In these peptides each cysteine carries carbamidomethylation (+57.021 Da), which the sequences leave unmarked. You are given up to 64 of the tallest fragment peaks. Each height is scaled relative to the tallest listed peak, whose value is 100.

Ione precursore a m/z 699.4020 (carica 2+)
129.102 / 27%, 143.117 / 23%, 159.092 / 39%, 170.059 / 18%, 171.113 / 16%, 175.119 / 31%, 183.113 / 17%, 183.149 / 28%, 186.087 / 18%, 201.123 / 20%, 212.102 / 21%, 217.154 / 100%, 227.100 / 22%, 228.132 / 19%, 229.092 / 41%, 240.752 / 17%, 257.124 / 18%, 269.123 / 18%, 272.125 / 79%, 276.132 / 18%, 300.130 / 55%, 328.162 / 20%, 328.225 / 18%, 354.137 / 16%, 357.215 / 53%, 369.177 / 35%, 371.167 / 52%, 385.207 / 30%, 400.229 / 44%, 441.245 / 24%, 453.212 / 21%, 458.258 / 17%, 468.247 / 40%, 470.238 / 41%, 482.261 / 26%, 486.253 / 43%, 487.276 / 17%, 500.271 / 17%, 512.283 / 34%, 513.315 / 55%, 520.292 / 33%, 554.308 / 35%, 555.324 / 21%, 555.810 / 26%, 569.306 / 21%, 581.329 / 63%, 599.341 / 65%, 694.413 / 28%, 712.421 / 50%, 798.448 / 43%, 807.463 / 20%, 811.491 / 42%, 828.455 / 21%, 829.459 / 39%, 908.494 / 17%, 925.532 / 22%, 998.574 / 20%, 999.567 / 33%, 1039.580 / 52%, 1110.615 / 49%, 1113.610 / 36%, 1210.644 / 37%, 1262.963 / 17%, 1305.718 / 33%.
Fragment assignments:
217.154,y2 +VV
272.125,b3 +VGD
385.207,b4 +I
486.253,b5 +T
599.341,b6 +I
712.421,b7 +L
811.491,b8 +V
925.532,b9 +N
1039.580,b10 +N
1110.615,b11 +A
468.247,b5-H2O
581.329,b6-H2O
694.413,b7-H2O
908.494,b9-NH3
129.102,a2
357.215,a4
458.258,a5
257.124,NAA internal
300.130,NNA internal
328.162,VNN internal
328.225,ITI internal
371.167,NNAA internal
441.245,LVNN internal
Call: VGDITILVNNAAVV
ID confidence: almost certain, 99%
Modifications: none
Monoisotopic mass: 1396.7926 Da
Share of listed intensity explained: 47%
Backbone bonds with an ion: 10 of 13
Observed mass: 1396.789 Da
Residues whose order the peaks leave open: V1-D3

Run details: Species: Homo sapiens. Sample details: material: retinal pigment epithelium, organelle-enriched fraction; clinical group: early AMD (Minnesota Grading System stage 2). Peptides were generated by digestion with trypsin. Instrument | Orbitrap Fusion Lumos.